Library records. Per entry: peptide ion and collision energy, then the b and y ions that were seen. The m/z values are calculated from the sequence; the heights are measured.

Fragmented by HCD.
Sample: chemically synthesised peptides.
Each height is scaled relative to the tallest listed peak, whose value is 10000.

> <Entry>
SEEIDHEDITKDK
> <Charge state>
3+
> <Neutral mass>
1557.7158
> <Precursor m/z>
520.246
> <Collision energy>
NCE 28
Mass,relative abundance,annotation
147.113,1109,y1
217.082,3572,b2
262.140,460,y2
302.687,217,y5++
346.124,535,b3
356.151,221,b6++
390.235,166,y3
459.209,134,b4
491.282,561,y4
493.251,1030,y8++
550.765,1425,y9++
604.366,188,y5
607.307,2289,y10++
671.828,10000,y11++
706.812,283,b12++
719.393,306,y6
736.349,1175,y12++
848.436,343,y7
955.364,211,b8

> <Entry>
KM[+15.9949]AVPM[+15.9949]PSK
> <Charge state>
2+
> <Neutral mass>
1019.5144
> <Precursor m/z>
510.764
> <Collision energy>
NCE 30
Mass,relative abundance,annotation
147.113,1504,y1
234.145,1017,y2
272.152,1137,b5++
276.138,1371,b2
331.198,7339,y3
345.669,880,b6++
347.175,201,b3
437.712,394,b8++
446.243,3145,b4
446.717,243,y8++
478.233,157,y4
543.296,129,b5
575.286,10000,y5
674.354,1439,y6
690.331,3335,b6
745.391,4536,y7
874.416,604,b8
892.427,4028,y8

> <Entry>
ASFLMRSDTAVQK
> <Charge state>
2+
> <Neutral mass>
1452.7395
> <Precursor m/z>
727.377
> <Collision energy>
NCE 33
Mass,relative abundance,annotation
147.113,3940,y1
159.076,755,b2
275.171,3745,y2
306.145,759,b3
374.240,1572,y3
419.229,675,b4
505.242,1196,b9++
518.266,546,y9++
540.761,497,b10++
546.325,1361,y5
590.295,324,b11++
648.342,285,y11++
691.858,317,y12++
706.370,930,b6
748.384,344,y7
908.429,3936,b8
1009.477,2438,b9
1035.525,1064,y9
1080.514,9722,b10
1148.609,477,y10
1179.583,10000,b11
1307.641,3418,b12

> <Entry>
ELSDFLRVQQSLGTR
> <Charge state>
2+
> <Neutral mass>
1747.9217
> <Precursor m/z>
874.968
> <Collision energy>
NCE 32
Mass,relative abundance,annotation
175.119,1552,y1
243.134,451,b2
276.167,131,y2
333.188,482,y3
445.193,122,b4
446.272,302,y4
522.799,300,y9++
533.304,504,y5
592.261,178,b5
652.336,105,b11++
652.875,10000,y11++
661.363,557,y6
705.345,93,b6
710.389,685,y12++
753.905,461,y13++
789.421,1272,y7
810.447,2690,y14++
861.446,683,b7
888.490,1727,y8
960.515,419,b8
1088.573,387,b9
1216.632,335,b10
1303.664,335,b11
1416.748,351,b12
1473.770,101,b13
1574.817,157,b14

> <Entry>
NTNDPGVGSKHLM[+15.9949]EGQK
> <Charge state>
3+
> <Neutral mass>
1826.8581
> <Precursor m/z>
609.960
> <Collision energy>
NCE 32
Mass,relative abundance,annotation
147.113,439,y1
216.098,2255,b2
231.121,57,y4++
275.171,110,y2
330.141,82,b3
332.193,690,y3
429.711,359,y7++
445.168,460,b4
461.235,362,y4
493.758,80,y8++
537.274,158,y9++
554.263,65,b11++
565.785,1080,y10++
608.271,376,y5
610.805,215,b12++
615.319,401,y11++
643.830,1046,y12++
692.356,10000,y13++
698.310,67,b7
721.355,476,y6
748.844,44,b14++
749.870,1008,y14++
806.891,1194,y15++
841.384,95,b16++
857.415,297,y16++
858.414,795,y7
986.509,163,y8
1073.541,89,y9
1130.562,459,y10
1229.631,49,y11
1286.652,58,y12
1383.705,58,y13

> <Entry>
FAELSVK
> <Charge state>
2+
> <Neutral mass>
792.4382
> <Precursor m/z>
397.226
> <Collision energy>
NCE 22
Mass,relative abundance,annotation
147.113,579,y1
219.113,4150,b2
246.181,273,y2
323.692,102,y6++
333.213,748,y3
348.155,643,b3
446.297,1534,y4
461.239,81,b4
548.271,60,b5
575.340,10000,y5
646.377,7964,y6

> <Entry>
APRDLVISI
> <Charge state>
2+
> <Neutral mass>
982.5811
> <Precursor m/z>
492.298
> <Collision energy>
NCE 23
Mass,relative abundance,annotation
132.102,1456,y1
219.134,7715,y2
326.692,452,b6++
332.218,789,y3
383.235,379,b7++
426.751,743,b8++
553.309,250,b5
652.378,4473,b6
765.462,10000,b7
852.494,1791,b8

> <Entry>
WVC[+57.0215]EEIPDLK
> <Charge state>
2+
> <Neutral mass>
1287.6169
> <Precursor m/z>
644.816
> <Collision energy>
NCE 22
Mass,relative abundance,annotation
147.113,444,y1
260.197,1655,y2
286.155,4307,b2
375.224,159,y3
446.186,1119,b3
472.277,4355,y4
502.242,2710,y8++
551.776,335,y9++
575.228,422,b4
585.361,891,y5
704.271,684,b5
714.403,908,y6
817.355,1495,b6
843.446,1599,y7
914.408,56,b7
1003.477,10000,y8
1029.435,455,b8
1102.545,955,y9
1142.519,231,b9

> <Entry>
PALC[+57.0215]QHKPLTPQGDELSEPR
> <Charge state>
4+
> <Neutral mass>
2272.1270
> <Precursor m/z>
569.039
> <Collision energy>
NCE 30
Mass,relative abundance,annotation
136.589,77,y2++
169.097,1039,b2
175.119,326,y1
244.627,261,y4++
272.172,5283,y2
282.181,366,b3
301.169,555,y5++
354.168,191,b6++
365.690,61,y6++
382.874,129,b10+++
401.214,1304,y3
415.225,1084,b11+++
418.216,573,b7++
442.212,218,b4
457.912,1178,b12+++
466.742,150,b8++
476.919,430,b13+++
488.246,10000,y4
515.261,2275,b14+++
523.284,471,b9++
558.275,818,b15+++
564.270,1046,y10++
568.629,71,y15+++
570.270,256,b5
573.808,3577,b10++
595.970,71,b16+++
601.330,3958,y5
622.334,294,b11++
624.981,45,b17+++
671.336,61,y12++
686.364,714,b12++
702.353,67,y18+++
707.329,547,b6
714.874,285,b13++
730.373,1559,y6
772.388,1614,b14++
835.424,427,b7
836.909,2214,b15++
845.400,620,y7
902.421,2191,y8
1030.480,177,y9
1045.561,94,b9
1127.533,69,y10
1146.609,287,b10